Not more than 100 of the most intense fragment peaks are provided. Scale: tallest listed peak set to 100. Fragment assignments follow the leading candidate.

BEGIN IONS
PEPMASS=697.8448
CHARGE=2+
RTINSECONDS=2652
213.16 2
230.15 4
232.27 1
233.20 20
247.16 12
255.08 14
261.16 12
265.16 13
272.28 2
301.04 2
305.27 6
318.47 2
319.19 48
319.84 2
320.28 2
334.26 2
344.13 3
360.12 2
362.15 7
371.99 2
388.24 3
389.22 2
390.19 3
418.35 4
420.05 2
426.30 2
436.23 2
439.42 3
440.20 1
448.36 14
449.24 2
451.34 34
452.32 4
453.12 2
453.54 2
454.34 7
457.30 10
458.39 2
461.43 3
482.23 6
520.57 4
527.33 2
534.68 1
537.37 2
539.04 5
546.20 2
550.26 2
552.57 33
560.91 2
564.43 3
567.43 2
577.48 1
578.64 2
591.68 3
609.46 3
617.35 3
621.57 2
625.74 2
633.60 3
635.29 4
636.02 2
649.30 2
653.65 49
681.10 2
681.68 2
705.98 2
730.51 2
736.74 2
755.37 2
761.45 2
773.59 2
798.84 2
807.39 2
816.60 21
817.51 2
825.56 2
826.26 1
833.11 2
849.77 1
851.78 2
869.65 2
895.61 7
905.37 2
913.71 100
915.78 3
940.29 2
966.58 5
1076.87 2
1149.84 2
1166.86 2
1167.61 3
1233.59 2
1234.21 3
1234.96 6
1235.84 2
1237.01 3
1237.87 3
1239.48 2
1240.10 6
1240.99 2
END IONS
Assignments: [(451.34, "y1 +K[+304.2071]"), (552.57, "y2 +T"), (653.65, "y3 +T"), (816.60, "y4 +Y"), (913.71, "y5 +P"), (457.30, "y5^2"), (1076.87, "y6 +Y"), (539.04, "y6^2"), (319.19, "b2 +[+42.0106]-M[+15.9949]E"), (482.23, "b3 +Y"), (895.61, "y5-H2O"), (448.36, "y5-H2O^2"), (825.56, "b6-H2O"), (454.34, "a3"), (452.32, "y1 iso1"), (817.51, "y4 iso1")]
Peptide matches: {"[+42.0106]-M[+15.9949]EYPYTTK[+304.2071]": "98%"}
PTMs: acetylation on the N-terminus, oxidation on M1 and a TMTpro tag on K8
Elemental formula: C57[13C]7H96N10[15N]2O20S
Calculated monoisotopic mass: 1393.6760 Da
Explained intensity: 57%
Cleavages seen: 6 of 7
From protein: Protein ABHD1 (Abhd1, Q9QZC8)
Position in protein: 1-8
Order not fixed by the main ion series: M1-E2

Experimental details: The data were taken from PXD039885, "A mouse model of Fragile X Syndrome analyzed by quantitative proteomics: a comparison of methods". Organism(s): Mus musculus. Sample details: material: cerebellum; tmt mix: wild type and Fmr1 knockout. Digestion: trypsin. Acquired on Orbitrap Eclipse with HCD. Fragment masses are of low resolution, good to about 0.5 m/z.